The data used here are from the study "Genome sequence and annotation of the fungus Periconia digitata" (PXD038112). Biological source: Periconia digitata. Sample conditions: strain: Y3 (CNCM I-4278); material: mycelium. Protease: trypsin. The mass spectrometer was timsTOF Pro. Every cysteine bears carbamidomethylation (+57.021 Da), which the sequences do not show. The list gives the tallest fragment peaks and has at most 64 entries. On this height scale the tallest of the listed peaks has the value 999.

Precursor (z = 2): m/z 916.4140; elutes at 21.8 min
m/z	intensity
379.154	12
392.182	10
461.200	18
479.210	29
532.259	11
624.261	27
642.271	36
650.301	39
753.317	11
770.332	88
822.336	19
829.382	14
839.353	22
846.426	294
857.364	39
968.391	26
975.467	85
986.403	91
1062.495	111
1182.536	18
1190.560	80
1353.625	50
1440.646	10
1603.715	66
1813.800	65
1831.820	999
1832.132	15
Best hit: LDYSYQSEPVTDTASR
P(correct): 99%
PTMs: none; Molecular formula: C78H118N20O31; Error: -7.5 ppm; Cleavages seen: 8 of 15; Stretches of unproven order: L1-D2, P9-V10, T11-R16
Annotation: b3 (392.182), b4-18 (461.200), b4 (479.210), b5-18 (624.261), b5 (642.271), y6 (650.301), b6-17 (753.317), b6 (770.332), b7-18 (839.353), y8 (846.426), b7 (857.364), b8-18 (968.391), y9 (975.467), b8 (986.403), y10 (1062.495), b10 (1182.536), y11 (1190.560), y12 (1353.625), y13 (1440.646), y14 (1603.715), precursor (1831.820)